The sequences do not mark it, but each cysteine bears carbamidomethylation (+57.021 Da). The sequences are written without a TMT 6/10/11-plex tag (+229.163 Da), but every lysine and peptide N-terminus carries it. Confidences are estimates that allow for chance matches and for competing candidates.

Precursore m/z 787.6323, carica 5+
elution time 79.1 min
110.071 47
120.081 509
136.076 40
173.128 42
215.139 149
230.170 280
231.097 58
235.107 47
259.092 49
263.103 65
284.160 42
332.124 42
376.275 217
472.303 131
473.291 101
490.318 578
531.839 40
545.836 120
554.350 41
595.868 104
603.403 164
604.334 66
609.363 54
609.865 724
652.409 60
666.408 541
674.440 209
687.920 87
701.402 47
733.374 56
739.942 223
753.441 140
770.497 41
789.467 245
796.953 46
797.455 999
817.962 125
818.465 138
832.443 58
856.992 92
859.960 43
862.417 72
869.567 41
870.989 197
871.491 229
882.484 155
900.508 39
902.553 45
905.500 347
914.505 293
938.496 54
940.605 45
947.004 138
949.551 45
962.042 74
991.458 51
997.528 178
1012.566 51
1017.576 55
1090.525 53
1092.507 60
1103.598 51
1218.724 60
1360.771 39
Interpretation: IKENFQIFDFSLTEEEMKDIDALNK
Conf.: confident, 99%
Mods: only the fixed ones
Elemental formula: C167[13C]16H289N35[15N]4O53S
Precursor error: -0.1 ppm
Taxon: Mus musculus
Assignments: [(120.081, "imm F"), (230.170, "intact tag"), (231.097, "internal-TE"), (235.107, "internal-FS"), (259.092, "internal-EE"), (263.103, "internal-FD"), (376.275, "y1"), (472.303, "b4²⁺"), (473.291, "y2-NH3"), (490.318, "y2"), (545.836, "b5²⁺"), (603.403, "y3"), (604.334, "internal-MKD"), (609.865, "b6²⁺"), (666.408, "b7²⁺"), (674.440, "y4"), (687.920, "y8²⁺"), (701.402, "internal-KDID"), (733.374, "internal-EMKD"), (739.942, "b8²⁺"), (753.441, "y9²⁺"), (789.467, "y5"), (797.455, "b9²⁺"), (817.962, "y10²⁺"), (818.465, "y10²⁺ 13C"), (870.989, "b10²⁺"), (871.491, "b10²⁺ 13C"), (882.484, "y11²⁺"), (902.553, "y6"), (905.500, "b11-H2O²⁺"), (914.505, "b11²⁺"), (938.496, "y12-NH3²⁺"), (947.004, "y12²⁺"), (962.042, "b12-H2O²⁺"), (997.528, "y13²⁺"), (1012.566, "b13-H2O²⁺"), (1017.576, "y7"), (1218.724, "b6")]
Apparently also in the isolation window: LGGSLIVAFEGSPV, charge 2, m/z 787.95; its peaks: y2 215.139, b6 770.497, b7 869.567, b8 940.605, b12 1360.771

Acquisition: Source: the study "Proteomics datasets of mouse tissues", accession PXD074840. The sample under study is from Mus musculus. The sample: strain: C57BL/6N; sex: male and female mixed in TMT set. The proteins had been digested by trypsin. Fragmentation was carried out by HCD, with Orbitrap Exploris 240 as the instrument.